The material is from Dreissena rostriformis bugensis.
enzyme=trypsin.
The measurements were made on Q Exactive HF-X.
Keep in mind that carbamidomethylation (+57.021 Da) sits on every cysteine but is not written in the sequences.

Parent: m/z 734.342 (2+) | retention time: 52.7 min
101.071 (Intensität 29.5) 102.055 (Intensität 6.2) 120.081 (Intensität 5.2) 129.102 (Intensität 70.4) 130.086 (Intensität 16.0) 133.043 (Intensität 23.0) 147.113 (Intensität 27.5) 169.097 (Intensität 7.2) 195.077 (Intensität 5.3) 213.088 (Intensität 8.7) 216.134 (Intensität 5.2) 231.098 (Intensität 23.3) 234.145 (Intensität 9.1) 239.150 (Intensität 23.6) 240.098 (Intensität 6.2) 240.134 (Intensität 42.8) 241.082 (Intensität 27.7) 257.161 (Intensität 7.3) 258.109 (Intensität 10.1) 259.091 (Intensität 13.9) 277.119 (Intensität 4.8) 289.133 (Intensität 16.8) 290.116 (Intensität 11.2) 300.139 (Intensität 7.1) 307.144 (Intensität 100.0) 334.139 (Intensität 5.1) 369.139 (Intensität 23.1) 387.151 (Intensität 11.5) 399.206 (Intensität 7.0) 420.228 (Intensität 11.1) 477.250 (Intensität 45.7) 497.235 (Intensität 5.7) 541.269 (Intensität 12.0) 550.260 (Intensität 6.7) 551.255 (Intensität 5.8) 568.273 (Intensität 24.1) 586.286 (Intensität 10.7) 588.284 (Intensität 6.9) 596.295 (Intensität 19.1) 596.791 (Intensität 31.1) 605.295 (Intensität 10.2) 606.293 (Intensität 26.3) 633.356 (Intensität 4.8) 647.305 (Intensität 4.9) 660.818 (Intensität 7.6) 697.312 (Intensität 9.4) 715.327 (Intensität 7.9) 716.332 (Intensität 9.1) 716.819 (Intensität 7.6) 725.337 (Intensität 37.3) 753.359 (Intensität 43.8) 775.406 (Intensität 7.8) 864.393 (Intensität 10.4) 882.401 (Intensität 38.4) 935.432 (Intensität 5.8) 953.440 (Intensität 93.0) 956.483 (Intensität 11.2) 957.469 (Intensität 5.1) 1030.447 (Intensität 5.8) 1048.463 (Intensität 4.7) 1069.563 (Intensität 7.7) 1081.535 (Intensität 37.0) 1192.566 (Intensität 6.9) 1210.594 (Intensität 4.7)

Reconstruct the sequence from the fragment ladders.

The uncharged mass of the precursor at m/z 734.342 (2+) is 1466.669 Da.

With water plus a proton (19.018) as the starting point, the y ladder from the C-terminus reads:
y1 147.113: +128.095 = K
y2 307.144: +160.031 = C(+57.02)
y3 420.228: +113.084 = L/I
y4 477.250: +57.022 = G
y5 606.293: +129.043 = E
y6 753.359: +147.066 = F
y7 882.401: +129.042 = E
y8 953.440: +71.039 = A
y9 1081.535: +128.095 = K
From the last y ion to the intact peptide (MH+): 386.14 = unidentified residues

Reading the b ions from the N-terminus, with a proton (1.007) as the start:
b2 259.091: +258.084 = perhaps E + E
b3 387.151: +128.060 = Q
b5 586.286: +199.135 = tentatively A + K, order unknown
b6 715.327: +129.041 = E
b(n) 1048.463: +333.136 = tentatively F + W, order unknown
Step from the final b ion to the whole peptide (MH+ - H2O): 401.20 = unidentified residues

These steps get as far as (258.084 Da)QKAEFEGLCK, leaving the gaps open. Read L as L or I.

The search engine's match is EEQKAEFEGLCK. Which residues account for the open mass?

The gap of 258.084 is EE, calculated 258.085.
Whole peptide: calculated 1466.671 Da, measured 1466.669.

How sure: almost certain, 99%
Fragment ions: y2 307.144; y8 953.440; y1-H2O 129.102; y4 477.250; y6 753.359; y7 882.401; parent-H2O²⁺ 725.337; y9 1081.535; y10-NH3²⁺ 596.791; imm. Q 101.071; b2-H2O 241.082; y1 147.113; y5 606.293; b5-H2O 568.273; a2 231.098; b3-H2O 369.139; imm. C(cam) 133.043; y10-H2O²⁺ 596.295; y2-H2O 289.133; y1-NH3 130.086; b2 259.091; y9²⁺ 541.269; b3 387.151; y2-NH3 290.116; y3 420.228; b5 586.286; y7-H2O 864.393; y10²⁺ 605.295; internal EQ 258.109; b6-H2O 697.312; b6 715.327; y11-H2O²⁺ 660.818; internal QK 257.161; y10-NH3 1192.566; y5-H2O 588.284; a1 102.055; internal EQ-H2O 240.098; b9-H2O 1030.447; y8-H2O 935.432; b4-H2O 497.235; imm. F 120.081; internal FEG 334.139; internal EF 277.119; b9 1048.463
Likely interfering peptide: APMVLGHEAAGTVSK (2+, m/z 734.38): b2 169.097; y2 234.145; b3 300.139; b4 399.206; y7 633.356; y10 956.483; y11 1069.563